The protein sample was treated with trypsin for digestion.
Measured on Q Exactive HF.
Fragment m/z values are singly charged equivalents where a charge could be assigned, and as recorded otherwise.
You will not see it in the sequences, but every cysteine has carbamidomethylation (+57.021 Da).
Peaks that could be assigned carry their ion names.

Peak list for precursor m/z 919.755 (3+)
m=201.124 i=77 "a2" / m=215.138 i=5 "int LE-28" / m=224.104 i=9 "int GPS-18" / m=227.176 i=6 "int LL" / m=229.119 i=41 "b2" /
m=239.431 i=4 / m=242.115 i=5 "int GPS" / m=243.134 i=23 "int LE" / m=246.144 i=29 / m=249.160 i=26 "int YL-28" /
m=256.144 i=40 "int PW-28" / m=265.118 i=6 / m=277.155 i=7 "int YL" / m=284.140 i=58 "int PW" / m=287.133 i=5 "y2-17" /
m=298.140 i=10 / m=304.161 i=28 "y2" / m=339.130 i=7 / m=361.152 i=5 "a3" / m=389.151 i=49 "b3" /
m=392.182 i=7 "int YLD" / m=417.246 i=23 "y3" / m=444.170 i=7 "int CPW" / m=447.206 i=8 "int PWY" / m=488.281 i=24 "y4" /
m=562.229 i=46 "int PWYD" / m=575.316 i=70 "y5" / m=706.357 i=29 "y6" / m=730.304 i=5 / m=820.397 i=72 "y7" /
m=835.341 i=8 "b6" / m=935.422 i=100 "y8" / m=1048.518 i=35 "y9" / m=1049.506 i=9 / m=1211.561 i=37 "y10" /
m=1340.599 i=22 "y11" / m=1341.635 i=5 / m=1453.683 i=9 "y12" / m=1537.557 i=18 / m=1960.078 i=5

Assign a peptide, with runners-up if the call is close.
DLCPWYDGPSLLEYLDNMSALER
Estimated confidence: 99%

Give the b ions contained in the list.
b2, b3 and b6.

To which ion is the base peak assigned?
Identity of m/z 935.422: y8 - the last 8 residues (DNMSALER), charge 1+.

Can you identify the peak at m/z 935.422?
The ion at m/z 935.422 is y8, corresponding to the last 8 residues (DNMSALER), charge 1+.

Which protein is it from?
Elongation factor 1-alpha (SMACR_03426, A0A8S8ZCE2), residues 503 to 525.